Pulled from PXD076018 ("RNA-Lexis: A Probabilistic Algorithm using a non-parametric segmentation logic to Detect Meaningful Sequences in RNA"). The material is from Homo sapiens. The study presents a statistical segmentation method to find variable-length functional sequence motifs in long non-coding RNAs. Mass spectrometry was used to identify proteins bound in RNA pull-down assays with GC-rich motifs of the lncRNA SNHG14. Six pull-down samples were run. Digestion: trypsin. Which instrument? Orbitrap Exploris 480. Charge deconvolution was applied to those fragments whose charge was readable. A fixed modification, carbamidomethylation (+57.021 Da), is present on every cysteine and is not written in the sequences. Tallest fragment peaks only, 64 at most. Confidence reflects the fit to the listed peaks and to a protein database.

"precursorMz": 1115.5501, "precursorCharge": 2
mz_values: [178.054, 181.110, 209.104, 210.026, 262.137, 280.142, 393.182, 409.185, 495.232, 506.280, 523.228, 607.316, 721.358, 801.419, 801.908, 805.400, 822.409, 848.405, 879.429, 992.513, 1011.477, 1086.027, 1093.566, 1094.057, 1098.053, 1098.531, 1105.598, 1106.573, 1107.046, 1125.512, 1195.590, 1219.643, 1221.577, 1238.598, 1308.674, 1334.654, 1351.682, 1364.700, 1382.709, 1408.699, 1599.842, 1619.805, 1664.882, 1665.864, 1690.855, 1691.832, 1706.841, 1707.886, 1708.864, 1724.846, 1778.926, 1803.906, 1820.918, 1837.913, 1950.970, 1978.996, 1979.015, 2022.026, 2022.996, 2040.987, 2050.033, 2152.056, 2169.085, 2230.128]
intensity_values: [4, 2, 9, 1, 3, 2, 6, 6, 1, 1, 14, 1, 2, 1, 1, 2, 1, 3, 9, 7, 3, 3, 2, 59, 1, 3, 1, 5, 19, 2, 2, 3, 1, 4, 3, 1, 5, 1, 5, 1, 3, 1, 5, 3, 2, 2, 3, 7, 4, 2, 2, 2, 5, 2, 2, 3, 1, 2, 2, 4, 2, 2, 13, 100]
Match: HAAENPGK[+43.0058]YNILGTNTIMDK, high, 85%
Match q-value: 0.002
Measured neutral mass: 2229.086 Da
Order not shown by the fragments: H1-A2, P6-K8, M18-K20
Ions assigned:
ion	m/z
y3+	393.18
y5+	607.32
y6+	721.36
y7+	822.41
y8+	879.43
y9+	992.51
y10+	1105.60
y11+	1219.64
y12+	1382.71
y15+	1707.89
y17+	1950.97
b2+	209.10
b3+	280.14
b4+	409.19
b5+	523.23
b8+	848.41
b9+	1011.48
b10+	1125.51
b11+	1238.60
b12+	1351.68
b13+	1408.70
b16+	1724.85
b17+	1837.91
y12-H2O+	1364.70
y15-NH3+	1690.86
y16-H2O+	1803.91
b11-NH3+	1221.58
b12-NH3+	1334.65
b16-H2O+	1706.84
a2+	181.11
a5+	495.23
precursor-NH3++	1107.05